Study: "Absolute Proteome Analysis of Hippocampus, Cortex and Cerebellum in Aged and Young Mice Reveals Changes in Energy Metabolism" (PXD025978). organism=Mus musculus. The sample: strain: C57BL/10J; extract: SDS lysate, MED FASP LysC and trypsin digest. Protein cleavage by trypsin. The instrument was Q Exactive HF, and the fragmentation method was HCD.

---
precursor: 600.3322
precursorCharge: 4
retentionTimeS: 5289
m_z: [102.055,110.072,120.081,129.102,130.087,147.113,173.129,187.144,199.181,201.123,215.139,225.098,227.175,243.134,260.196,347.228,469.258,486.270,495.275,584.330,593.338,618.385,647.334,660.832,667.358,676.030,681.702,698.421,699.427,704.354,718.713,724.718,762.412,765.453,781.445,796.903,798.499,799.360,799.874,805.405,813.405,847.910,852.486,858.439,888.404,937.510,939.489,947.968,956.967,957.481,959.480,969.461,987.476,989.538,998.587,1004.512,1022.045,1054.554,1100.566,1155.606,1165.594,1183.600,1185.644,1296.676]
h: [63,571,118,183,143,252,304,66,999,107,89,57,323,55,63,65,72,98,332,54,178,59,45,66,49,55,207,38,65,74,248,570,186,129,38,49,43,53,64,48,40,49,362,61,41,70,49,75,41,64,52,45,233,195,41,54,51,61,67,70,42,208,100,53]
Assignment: LLEGEESRISVPVHSFASLSLK (99%)
PTMs: none
Chemical formula: C107H176N28O34
Precursor error: +3.9 ppm
Explained intensity: 70%
Peak identities:
E immonium: 102.055
H immonium: 110.072
F immonium: 120.081
y(1)-H2O: 129.102
y(1)-NH3: 130.087
y(1): 147.113
int. IS-CO: 173.129
a(2): 199.181
int. IS: 201.123
int. LE-CO: 215.139
int. HS: 225.098
b(2): 227.175
int. LE: 243.134
y(2): 260.196
y(3): 347.228
y(9)-H2O++: 486.270
y(9)++: 495.275
y(11)-H2O++: 584.330
y(11)++: 593.338
y(6): 618.385
b(12)-NH3++: 647.334
y(19)+++: 681.702
y(20)+++: 724.718
y(21)+++: 762.412
y(7): 765.453
y(8): 852.486
y(9): 989.538
y(19)++: 1022.045